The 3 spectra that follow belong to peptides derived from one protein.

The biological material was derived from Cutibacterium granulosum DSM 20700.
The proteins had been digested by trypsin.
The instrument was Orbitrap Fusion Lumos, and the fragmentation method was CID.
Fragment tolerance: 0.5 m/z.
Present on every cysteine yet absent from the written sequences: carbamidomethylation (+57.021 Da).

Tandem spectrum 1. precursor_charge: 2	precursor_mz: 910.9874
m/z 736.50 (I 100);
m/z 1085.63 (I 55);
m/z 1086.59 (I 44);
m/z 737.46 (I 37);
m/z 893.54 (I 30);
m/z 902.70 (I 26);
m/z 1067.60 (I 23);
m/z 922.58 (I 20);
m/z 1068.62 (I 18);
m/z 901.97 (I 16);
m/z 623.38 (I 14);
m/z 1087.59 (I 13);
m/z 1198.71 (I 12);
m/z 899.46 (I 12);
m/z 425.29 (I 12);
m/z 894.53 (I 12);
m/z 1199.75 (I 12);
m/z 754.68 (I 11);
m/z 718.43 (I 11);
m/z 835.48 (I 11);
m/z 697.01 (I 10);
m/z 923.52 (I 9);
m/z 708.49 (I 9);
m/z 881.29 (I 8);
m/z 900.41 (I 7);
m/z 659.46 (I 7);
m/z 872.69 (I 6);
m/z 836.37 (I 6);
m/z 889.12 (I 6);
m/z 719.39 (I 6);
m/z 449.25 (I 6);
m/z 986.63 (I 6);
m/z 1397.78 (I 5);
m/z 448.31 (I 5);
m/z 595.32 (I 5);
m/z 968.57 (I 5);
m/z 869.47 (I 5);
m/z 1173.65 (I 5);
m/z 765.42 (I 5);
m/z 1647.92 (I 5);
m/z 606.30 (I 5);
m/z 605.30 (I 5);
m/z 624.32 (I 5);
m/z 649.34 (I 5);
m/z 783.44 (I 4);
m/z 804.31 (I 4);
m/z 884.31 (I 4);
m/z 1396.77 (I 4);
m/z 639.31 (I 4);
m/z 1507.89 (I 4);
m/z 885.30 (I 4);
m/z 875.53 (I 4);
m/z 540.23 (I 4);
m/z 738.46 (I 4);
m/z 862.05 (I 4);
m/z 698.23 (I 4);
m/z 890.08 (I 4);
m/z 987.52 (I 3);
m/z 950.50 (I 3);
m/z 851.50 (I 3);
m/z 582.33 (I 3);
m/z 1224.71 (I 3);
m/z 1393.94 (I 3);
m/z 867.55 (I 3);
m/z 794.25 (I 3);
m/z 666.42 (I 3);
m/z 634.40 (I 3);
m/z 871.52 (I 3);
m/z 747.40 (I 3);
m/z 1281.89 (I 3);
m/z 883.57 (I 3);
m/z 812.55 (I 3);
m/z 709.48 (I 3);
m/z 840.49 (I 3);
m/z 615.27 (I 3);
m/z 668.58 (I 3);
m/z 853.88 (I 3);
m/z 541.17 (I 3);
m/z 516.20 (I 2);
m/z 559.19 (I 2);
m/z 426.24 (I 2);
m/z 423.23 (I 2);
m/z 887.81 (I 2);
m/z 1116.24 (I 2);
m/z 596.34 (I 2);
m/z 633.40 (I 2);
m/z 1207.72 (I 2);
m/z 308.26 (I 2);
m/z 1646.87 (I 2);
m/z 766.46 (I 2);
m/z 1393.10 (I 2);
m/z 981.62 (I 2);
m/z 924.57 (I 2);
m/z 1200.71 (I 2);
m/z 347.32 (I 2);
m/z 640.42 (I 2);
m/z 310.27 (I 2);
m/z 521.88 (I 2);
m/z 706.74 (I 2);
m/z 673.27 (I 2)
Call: LTVDGHIYSVPVDIHR [firm]
Labelled peaks:
y6 or b7 736.50
y9 1085.63
y9 13C 1086.59
b10-18 or y9-18 1067.60
y8 922.58
p-18^2 901.97
b6 623.38
y10 1198.71
b8 899.46
y3 425.29
y13^2 754.68
b7-18 or y6-18 718.43
y7 835.48
y12^2 697.01
y8 13C 923.52
a7 708.49
b8 13C 900.41
y7 13C 836.37
b9 986.63
a6 595.32
b9-18 968.57
b6-18 605.30
b6 13C 624.32
b13 1396.77
y13 1507.89
b9 13C 987.52
a8 871.52
b12 1281.89
y3 13C 426.24
b15 1646.87

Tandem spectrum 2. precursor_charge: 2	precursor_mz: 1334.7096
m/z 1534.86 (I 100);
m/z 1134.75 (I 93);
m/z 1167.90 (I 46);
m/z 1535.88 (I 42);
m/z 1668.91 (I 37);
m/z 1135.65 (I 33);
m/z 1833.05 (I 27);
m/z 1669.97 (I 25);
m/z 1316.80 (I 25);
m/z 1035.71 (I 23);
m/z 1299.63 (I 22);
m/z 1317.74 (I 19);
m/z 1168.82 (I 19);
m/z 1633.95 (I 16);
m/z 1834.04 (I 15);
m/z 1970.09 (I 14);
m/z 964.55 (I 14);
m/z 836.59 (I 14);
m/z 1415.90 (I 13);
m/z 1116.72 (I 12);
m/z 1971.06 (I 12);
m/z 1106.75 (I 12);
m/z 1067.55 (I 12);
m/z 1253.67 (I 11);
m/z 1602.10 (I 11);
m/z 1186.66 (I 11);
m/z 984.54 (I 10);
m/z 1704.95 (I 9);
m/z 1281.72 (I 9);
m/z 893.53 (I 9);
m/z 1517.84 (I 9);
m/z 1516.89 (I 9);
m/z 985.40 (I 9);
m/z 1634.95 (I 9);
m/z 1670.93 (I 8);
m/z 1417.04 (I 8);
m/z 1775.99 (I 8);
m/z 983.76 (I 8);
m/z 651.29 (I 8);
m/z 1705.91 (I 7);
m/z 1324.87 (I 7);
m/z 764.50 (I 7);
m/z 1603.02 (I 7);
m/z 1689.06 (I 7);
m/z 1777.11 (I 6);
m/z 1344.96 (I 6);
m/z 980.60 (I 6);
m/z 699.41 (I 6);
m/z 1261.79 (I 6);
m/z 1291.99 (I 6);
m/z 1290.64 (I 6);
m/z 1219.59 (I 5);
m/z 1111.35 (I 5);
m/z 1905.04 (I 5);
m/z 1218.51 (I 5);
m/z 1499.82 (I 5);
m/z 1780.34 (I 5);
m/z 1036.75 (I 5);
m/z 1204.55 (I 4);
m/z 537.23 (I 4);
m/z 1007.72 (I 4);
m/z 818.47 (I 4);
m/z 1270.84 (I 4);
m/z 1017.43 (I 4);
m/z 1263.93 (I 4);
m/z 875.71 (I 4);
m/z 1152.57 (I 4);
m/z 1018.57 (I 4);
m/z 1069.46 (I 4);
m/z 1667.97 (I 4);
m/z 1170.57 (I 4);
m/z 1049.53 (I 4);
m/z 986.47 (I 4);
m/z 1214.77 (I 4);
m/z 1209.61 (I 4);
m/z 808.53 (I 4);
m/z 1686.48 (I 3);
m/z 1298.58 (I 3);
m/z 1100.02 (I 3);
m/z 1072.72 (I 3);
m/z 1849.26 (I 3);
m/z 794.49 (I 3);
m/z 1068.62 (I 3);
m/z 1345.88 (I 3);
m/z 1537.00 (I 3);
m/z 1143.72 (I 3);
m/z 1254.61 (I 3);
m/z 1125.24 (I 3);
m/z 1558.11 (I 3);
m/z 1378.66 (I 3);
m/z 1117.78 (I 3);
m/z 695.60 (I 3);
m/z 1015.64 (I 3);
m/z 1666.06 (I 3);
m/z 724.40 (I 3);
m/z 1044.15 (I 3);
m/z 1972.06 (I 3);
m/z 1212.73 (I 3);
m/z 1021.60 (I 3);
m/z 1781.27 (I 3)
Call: KIVSSIAHGAAVPLAWSSEINTAMSK [firm]
Labelled peaks:
y14 1534.86
b12 1134.75
y14 13C 1535.88
b12 13C 1135.65
y18 1833.05
b11 1035.71
y15 1633.95
y18 13C 1834.04
y19 1970.09
b10 964.55
b8 836.59
b15 1415.90
b12-18 1116.72
y19 13C 1971.06
a12 1106.75
y10 1067.55
y11 1253.67
b16 1602.10
y16 1704.95
y8 or b9 893.53
y14-18 1516.89
y15 13C 1634.95
b15 13C 1417.04
y6 651.29
y16 13C 1705.91
y7 764.50
b16 13C 1603.02
b17 1689.06
b14 1344.96
y9 980.60
b19 1905.04
b11 13C 1036.75
y5 537.23
a11 1007.72
y25^2 1270.84
y10-18 1049.53
b13-17 1214.77
y10 13C 1068.62
b14 13C 1345.88
y11 13C 1254.61

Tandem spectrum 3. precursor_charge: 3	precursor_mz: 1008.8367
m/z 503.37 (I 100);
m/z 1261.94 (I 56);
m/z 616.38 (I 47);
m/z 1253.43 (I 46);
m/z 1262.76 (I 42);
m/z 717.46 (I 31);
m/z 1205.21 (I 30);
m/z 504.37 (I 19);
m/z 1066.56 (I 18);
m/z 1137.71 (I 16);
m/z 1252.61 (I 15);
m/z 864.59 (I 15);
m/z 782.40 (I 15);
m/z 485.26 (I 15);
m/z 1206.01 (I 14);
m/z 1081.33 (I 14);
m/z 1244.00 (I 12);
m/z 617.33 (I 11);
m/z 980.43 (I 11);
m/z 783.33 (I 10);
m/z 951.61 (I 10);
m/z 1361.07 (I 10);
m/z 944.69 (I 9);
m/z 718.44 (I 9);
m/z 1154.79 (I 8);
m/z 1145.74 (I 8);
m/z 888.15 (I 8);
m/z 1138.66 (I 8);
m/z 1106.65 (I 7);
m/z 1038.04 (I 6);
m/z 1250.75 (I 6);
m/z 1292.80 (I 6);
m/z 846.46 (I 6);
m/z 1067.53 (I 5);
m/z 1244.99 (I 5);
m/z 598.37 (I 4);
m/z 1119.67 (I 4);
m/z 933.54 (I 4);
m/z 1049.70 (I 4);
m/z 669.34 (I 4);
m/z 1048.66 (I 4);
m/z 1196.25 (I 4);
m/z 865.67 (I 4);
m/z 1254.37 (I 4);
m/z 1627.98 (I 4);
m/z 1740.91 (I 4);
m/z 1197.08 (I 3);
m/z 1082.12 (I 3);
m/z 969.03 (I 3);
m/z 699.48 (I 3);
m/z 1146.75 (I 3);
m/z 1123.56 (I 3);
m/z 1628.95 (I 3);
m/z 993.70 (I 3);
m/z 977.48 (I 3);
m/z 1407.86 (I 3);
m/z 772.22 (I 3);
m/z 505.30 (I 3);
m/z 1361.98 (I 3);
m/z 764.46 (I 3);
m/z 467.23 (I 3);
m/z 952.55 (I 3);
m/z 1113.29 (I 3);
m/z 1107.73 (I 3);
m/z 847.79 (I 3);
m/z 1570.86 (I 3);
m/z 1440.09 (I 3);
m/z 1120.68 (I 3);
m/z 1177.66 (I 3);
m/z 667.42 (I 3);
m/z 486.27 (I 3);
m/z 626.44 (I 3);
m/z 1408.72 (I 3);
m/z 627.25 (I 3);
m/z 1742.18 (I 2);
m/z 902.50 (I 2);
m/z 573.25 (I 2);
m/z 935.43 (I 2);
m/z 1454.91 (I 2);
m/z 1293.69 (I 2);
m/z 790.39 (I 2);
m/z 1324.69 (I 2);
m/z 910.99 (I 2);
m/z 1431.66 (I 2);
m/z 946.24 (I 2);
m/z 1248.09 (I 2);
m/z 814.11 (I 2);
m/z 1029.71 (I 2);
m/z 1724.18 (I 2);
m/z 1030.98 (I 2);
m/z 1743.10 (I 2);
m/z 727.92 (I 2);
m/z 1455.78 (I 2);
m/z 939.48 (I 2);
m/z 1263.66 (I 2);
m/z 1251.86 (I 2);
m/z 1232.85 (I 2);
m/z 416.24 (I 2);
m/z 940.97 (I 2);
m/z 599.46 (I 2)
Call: DYTAFALPGKEDVYGFLADSFTLPTGTK [firm]
Labelled peaks:
y5 503.37
b23^2 1261.94
y6 616.38
y7 717.46
b22^2 or y23-18^2 1205.21
y5 13C 504.37
y10 1066.56
y11 1137.71
b23-18^2 1252.61
y8 864.59
b7 782.40
y5-18 485.26
b20^2 1081.33
y6 13C 617.33
b18^2 980.43
y9 951.61
b25^2 1361.07
b17^2 944.69
y7 13C 718.44
b21^2 1154.79
b16^2 888.15
y11 13C 1138.66
y12 1250.75
y10 13C 1067.53
y11-18 1119.67
y9-18 933.54
b6 669.34
y10-18 1048.66
y8 13C 865.67
b13 1407.86
b7-18 764.46
y9 13C 952.55
b14 1570.86
b13 13C 1408.72
y14 1454.91
y14^2 727.92
y14 13C 1455.78
y12 13C 1251.86

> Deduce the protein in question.
Probable sugar-binding periplasmic protein (H641_05700, U1EXT0).

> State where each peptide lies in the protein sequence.
LTVDGHIYSVPVDIHR (151-166), DYTAFALPGKEDVYGFLADSFTLPTGTK (306-333), KIVSSIAHGAAVPLAWSSEINTAMSK (387-412).

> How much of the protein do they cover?
They cover 70 of 435 residues (16%).